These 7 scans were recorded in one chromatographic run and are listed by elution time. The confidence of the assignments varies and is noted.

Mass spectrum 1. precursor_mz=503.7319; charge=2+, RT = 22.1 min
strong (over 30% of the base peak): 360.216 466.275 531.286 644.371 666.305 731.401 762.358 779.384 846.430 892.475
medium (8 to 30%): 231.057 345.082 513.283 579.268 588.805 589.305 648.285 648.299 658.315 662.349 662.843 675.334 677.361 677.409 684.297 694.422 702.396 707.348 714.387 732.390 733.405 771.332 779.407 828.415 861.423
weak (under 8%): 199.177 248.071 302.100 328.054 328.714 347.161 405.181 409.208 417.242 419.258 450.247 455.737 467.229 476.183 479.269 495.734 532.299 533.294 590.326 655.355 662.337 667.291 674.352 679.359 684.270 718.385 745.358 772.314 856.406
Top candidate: C[Carbamidomethyl]DSLENLR
P(correct): 98%
Theoretical neutral mass: 1005.4549 Da
Fragment matches: 731.401 y6, 846.430 y7, 531.286 y4, 644.371 y5, 828.415 y7-H2O, 345.082 b3-H2O, 513.283 y4-H2O, 476.183 b4, 248.071 a2

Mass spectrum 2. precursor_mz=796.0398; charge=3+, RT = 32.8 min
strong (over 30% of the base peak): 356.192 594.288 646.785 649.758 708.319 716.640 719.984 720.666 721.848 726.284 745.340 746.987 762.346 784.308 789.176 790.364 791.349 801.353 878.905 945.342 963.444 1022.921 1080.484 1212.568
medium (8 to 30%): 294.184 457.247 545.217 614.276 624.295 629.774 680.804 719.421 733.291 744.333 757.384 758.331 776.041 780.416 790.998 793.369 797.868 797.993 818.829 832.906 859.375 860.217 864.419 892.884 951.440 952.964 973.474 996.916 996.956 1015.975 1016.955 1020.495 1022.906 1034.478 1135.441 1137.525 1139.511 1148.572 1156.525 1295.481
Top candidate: INQEEQRPVQM[Oxidation]MYQEATFK
P(correct): 50%
Close rivals: INQEEQRPVQMM[Oxidation]YQEATFK (prob. 40%)
Same sequence; the site is what is uncertain.
Fragment matches (first sequence): 790.364 parent-NH3^3+, 356.192 b3, 646.785 y10^2+, 294.184 y2, 614.276 b5, 1015.975 y16^2+, 951.440 y15^2+

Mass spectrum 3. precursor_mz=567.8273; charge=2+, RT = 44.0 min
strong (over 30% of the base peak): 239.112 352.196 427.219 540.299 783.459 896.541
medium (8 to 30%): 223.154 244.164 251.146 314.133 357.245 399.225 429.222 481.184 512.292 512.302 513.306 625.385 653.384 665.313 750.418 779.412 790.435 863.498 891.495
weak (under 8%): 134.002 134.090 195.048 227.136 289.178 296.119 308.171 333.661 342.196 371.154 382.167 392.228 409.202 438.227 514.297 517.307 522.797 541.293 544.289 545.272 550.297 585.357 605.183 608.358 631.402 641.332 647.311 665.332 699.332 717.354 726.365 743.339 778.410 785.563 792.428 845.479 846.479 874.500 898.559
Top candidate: THLPTDLLPK
P(correct): 99%
Theoretical neutral mass: 1133.6445 Da
Fragment matches: 427.219 internal LPTD, 540.299 internal PTDLL, 783.459 y7, 896.541 y8, 352.196 b3, 239.112 b2, 244.164 y2, 891.495 b8, 314.133 internal PTD, 357.245 y3, 863.498 a8, 392.228 y7^2+, 778.410 b7, 585.357 y5, 517.307 y9^2+, 550.297 b5, 647.311 b6-H2O, 227.136 y2-NH3, 665.332 b6

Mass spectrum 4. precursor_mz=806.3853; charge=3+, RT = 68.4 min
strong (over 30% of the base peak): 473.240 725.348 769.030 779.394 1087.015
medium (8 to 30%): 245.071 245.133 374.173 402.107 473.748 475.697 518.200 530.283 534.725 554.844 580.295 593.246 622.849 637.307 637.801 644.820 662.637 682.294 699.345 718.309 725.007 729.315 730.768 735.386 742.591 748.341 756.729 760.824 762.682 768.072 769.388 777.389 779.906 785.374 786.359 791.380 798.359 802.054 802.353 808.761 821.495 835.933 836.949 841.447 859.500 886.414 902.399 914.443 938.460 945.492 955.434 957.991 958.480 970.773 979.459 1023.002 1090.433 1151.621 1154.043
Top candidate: LMEEDELPSWIIKDDAEVER
P(correct): 90%
Theoretical neutral mass: 2416.1468 Da
Fragment matches: 1087.015 y18^2+, 779.394 y13^2+, 835.933 y14^2+, 374.173 b3, 245.133 b2, 957.991 y16^2+

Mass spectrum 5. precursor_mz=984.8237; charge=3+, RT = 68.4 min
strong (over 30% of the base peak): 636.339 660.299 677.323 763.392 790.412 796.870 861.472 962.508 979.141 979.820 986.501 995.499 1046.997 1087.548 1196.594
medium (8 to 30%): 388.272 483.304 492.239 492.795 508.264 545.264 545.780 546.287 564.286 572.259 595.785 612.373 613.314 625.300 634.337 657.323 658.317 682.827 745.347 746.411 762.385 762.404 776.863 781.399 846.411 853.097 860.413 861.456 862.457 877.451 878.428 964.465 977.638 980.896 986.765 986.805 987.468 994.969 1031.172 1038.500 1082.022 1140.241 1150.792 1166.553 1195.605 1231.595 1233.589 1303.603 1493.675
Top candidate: SYQLANISSPSLVVEC[Carbamidomethyl]GGQTVQSC[Carbamidomethyl]VIR
P(correct): 99%
Theoretical neutral mass: 2951.4481 Da
Fragment matches: 790.412 b7, 962.508 y8, 796.870 y14^2+, 979.141 parent-NH3^3+, 677.323 b6, 660.299 b6-NH3, 986.501 y18-NH3^2+, 762.385 y6, 877.451 b8, 634.337 y5, 1082.022 y20^2+, 846.411 y15^2+, 682.827 y12^2+, 1038.500 y19^2+, 492.239 b4, 964.465 b9, 1493.675 y13, 745.347 y6-NH3, 545.780 y9^2+, 545.264 b5-H2O, 860.413 b8-NH3, 861.456 y7, 1195.605 y22^2+

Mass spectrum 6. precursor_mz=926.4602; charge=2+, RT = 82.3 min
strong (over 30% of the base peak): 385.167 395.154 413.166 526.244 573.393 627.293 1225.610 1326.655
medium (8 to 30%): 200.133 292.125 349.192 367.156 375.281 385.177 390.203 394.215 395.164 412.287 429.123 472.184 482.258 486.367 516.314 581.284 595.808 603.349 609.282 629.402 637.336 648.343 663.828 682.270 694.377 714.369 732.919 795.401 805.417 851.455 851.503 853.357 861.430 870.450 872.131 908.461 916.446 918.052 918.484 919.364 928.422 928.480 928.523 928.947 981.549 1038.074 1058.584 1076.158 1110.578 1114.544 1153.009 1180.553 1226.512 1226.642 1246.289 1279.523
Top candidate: [Gln->pyro-Glu]-QDSVITDEMNYSLILK
P(correct): 90%
Theoretical neutral mass: 1850.8972 Da
Fragment matches: 413.166 b4, 526.244 b5, 395.154 b4-H2O, 1225.610 y10, 385.167 a4, 627.293 b6, 1326.655 y11, 573.393 y5, 981.549 y8, 1279.523 b11, 609.282 b6-H2O, 1110.578 y9, 486.367 y4, 853.357 b8-H2O, 663.828 y11^2+

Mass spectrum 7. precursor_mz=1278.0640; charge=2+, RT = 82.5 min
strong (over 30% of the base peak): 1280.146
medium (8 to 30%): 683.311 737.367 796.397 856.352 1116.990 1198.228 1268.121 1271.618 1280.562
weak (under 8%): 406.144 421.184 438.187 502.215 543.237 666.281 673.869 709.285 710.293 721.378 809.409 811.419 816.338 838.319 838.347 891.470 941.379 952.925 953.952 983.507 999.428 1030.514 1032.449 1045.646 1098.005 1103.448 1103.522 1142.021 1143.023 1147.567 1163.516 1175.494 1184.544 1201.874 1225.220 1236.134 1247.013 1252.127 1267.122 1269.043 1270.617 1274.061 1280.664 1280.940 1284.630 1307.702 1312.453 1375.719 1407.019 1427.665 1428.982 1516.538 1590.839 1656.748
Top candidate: SWSYGQFEDGILDTC[Carbamidomethyl]LYVMDR
P(correct): 90%
Theoretical neutral mass: 2554.1145 Da
Fragment matches: 683.311 y5, 856.352 b7, 796.397 y6, 421.184 y3, 1269.043 parent-H2O^2+, 709.285 b6, 838.347 b7-H2O, 666.281 y5-NH3

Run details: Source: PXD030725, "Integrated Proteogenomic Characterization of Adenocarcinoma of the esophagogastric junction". The sample material stems from Homo sapiens. Recorded for this sample: material: esophagogastric junction tissue. For digestion, trypsin was used. For these measurements the instrument was autoflex.